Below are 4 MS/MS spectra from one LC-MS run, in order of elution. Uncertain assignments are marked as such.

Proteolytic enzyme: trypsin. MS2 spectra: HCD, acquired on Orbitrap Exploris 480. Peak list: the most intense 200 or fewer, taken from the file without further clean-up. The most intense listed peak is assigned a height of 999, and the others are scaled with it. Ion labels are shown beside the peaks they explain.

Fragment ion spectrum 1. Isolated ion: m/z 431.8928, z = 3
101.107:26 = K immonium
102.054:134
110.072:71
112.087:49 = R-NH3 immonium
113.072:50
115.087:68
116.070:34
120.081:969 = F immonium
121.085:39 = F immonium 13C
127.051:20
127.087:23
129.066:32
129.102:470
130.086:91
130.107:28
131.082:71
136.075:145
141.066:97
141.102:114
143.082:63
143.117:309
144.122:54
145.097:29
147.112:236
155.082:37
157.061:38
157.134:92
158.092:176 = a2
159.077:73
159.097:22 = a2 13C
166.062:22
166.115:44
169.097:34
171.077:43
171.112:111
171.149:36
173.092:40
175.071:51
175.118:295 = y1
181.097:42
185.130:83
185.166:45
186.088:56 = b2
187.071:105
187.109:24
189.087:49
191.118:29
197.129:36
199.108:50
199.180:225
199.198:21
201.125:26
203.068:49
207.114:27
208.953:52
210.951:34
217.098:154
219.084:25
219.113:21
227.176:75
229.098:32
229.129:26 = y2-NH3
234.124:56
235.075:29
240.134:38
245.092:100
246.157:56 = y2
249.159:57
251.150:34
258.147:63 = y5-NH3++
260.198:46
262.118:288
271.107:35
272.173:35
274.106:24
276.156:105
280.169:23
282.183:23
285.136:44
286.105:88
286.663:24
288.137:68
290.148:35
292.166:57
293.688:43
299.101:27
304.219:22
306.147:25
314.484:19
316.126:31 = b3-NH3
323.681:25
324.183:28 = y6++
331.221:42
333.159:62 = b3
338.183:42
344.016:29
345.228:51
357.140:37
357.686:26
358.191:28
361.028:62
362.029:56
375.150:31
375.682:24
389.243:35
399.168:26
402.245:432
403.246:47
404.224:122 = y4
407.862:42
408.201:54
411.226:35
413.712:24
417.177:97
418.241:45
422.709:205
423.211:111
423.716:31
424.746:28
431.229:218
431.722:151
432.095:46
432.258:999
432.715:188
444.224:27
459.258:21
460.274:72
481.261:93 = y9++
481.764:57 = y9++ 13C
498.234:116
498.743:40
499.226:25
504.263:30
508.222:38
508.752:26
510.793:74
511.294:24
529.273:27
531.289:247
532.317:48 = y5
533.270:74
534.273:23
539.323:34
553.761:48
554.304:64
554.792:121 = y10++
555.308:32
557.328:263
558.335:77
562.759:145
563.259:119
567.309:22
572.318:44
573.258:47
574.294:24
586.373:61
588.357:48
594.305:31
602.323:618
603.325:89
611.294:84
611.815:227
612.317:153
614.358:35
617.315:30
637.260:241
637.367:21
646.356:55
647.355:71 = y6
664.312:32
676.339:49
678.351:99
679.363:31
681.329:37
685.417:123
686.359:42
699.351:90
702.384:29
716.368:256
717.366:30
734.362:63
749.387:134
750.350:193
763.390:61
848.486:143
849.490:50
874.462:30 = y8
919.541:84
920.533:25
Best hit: NAFSNLDKGTAR
Confidence: moderate, 75%

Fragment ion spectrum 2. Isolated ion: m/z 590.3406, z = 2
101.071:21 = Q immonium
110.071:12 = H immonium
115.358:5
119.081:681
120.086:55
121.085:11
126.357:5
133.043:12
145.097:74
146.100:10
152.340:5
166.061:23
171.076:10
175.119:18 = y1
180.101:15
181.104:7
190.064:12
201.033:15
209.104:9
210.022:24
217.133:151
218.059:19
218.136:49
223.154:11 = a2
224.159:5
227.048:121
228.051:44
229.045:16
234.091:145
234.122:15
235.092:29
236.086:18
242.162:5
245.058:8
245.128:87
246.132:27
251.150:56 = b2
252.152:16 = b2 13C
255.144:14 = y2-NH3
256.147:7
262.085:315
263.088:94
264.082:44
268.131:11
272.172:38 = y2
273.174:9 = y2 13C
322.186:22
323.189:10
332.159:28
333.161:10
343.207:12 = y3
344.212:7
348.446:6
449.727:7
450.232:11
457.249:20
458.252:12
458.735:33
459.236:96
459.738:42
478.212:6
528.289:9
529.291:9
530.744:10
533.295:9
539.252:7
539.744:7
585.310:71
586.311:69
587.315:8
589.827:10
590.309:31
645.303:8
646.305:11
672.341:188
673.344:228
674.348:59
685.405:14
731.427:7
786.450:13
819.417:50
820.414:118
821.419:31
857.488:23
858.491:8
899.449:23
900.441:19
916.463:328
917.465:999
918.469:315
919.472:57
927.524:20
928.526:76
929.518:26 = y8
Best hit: HLKSRQSAPR
Confidence: moderate, 65%
Probably co-isolated: TC(cam)PFSGANAPR, 2+, precursor 589.27. Ions: b2 262.085, y4 457.249, y5 528.289, y6 585.310, y7 672.341, y9 916.463

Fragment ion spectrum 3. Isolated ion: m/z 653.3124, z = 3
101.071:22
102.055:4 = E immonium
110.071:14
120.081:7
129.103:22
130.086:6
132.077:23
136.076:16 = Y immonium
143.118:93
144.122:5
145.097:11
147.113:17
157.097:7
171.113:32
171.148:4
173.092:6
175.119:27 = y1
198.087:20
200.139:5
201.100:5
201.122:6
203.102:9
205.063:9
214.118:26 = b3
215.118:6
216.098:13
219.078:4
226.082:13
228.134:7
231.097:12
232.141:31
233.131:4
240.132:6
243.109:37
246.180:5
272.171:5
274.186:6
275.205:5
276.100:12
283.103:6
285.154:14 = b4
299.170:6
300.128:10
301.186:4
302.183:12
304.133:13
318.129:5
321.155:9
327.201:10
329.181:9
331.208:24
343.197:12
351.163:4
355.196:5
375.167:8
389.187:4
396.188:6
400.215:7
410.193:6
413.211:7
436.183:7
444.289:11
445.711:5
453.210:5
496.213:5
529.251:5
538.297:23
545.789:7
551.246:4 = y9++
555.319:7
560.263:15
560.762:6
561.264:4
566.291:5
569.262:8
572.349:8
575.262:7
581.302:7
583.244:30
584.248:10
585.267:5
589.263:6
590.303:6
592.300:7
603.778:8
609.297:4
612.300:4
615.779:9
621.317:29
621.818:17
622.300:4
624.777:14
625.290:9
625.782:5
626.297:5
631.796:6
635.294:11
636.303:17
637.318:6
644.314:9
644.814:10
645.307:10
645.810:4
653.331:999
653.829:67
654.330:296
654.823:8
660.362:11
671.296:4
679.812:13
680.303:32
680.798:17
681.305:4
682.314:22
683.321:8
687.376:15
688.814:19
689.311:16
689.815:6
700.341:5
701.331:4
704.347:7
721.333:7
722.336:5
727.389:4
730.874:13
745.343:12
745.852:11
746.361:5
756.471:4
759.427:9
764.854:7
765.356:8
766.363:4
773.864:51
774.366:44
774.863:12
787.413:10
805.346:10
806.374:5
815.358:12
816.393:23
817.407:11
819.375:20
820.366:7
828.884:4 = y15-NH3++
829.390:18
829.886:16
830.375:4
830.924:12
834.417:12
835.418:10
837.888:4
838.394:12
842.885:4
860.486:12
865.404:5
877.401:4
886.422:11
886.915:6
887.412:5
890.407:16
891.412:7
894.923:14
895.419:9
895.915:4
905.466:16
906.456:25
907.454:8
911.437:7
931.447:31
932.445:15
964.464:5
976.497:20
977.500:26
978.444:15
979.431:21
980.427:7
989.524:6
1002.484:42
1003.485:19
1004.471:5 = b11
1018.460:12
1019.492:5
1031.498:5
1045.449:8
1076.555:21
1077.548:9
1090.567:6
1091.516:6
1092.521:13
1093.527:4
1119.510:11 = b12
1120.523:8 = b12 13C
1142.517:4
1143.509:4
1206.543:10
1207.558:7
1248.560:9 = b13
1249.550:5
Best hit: GGVAGLSLDSM(ox)DELATYSR
Confidence: very low, 25%

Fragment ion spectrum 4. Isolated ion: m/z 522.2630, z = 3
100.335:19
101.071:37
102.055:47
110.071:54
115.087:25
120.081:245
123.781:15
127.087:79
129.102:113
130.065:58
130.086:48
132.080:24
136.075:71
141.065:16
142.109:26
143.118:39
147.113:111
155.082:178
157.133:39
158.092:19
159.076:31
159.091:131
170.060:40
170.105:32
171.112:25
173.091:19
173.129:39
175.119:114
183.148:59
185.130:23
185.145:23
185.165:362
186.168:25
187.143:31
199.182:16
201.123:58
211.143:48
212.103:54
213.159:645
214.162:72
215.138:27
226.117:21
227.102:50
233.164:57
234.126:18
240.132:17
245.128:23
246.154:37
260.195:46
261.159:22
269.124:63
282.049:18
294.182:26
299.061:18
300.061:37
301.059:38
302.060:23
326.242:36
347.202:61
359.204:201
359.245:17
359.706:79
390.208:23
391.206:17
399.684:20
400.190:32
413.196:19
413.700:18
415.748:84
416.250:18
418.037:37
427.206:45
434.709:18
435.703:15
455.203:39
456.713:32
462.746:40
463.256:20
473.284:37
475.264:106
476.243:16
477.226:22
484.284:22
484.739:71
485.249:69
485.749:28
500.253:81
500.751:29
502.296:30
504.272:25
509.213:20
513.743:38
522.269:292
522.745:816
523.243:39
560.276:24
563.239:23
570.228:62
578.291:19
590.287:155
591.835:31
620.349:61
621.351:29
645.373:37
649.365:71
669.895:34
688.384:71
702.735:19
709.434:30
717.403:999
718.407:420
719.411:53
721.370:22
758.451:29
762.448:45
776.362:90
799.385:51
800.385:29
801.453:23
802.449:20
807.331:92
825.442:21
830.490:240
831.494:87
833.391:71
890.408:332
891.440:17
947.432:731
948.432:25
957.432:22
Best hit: no peptide assigned